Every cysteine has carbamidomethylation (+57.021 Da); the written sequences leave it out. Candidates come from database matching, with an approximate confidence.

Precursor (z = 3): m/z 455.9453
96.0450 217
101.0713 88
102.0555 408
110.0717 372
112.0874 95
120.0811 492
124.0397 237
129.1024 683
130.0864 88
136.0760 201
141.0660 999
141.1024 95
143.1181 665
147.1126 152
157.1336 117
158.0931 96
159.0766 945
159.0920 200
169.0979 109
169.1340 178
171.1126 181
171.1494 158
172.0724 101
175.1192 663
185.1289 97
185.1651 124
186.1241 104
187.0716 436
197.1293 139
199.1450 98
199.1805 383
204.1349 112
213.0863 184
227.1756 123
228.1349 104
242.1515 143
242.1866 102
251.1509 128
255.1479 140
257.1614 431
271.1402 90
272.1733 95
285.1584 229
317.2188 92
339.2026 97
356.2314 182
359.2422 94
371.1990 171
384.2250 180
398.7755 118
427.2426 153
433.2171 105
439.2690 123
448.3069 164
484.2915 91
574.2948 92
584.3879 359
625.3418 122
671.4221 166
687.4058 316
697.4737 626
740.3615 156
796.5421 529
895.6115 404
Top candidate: GEGGGIVVLKPLAR [99%]
Elemental formula: C61H108N18O17
Error: +0.1 ppm
Intensity explained: 36%
Cleavages seen: 7 of 13
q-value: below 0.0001
Observed mass: 1364.814 Da
Stretches of unproven order: G1-E2, G3-I6, K10-P11, L12-A13
Fragment annotation: 159.0766 is a2+, 175.1192 is y1+, 697.4737 is y6+, 796.5421 is y7+, 187.0716 is b2+, 102.0555 is imm(E), 895.6115 is y8+, 584.3879 is y5+, 285.1584 is int GGGI, 448.3069 is y8++, 439.2690 is y4-NH3+, 398.7755 is y7++, 228.1349 is int GGI, 172.0724 is int GGG, 158.0931 is y1-NH3+, 112.0874 is imm(R-NH3), 359.2422 is y3+

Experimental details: Taxonomy: Streptomyces peucetius subsp. caesius. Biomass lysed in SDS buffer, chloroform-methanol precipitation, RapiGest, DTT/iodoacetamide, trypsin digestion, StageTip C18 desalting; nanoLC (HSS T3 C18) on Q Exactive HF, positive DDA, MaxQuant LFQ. The sample was digested using trypsin. Spectra were recorded on Q Exactive HF using HCD fragmentation.